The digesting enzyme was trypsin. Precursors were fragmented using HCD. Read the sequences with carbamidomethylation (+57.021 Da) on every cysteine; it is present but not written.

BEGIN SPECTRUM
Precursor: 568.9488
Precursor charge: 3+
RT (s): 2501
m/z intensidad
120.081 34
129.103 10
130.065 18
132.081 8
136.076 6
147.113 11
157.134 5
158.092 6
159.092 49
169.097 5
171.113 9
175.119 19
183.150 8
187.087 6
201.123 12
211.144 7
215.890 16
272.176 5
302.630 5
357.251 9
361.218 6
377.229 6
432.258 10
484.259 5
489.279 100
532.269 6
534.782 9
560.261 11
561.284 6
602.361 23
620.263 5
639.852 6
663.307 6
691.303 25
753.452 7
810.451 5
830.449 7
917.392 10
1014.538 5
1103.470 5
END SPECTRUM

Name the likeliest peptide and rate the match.
AGFFHMPEWLGASVR
Certainty: near certain

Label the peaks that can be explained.
120.081 = imm. F; 158.092 = y(1)-NH3; 159.092 = imm. W; 171.113 = int. LG; 175.119 = y(1); 361.218 = y(3); 432.258 = y(4); 489.279 = y(5); 532.269 = a(5); 560.261 = b(5); 602.361 = y(6); 663.307 = a(6); 691.303 = b(6); 917.392 = b(8); 1014.538 = y(9); 1103.470 = b(9)

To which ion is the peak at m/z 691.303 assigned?
At m/z 691.303 the ion is b(6), which denotes the first 6 residues (AGFFHM), charge 1+.

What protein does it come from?
non-specific serine/threonine protein kinase (EmuJ_000708800, A0A068Y4W9), residues 232 to 246 (not unique: other genes encoding it, 1).

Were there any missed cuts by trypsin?
No.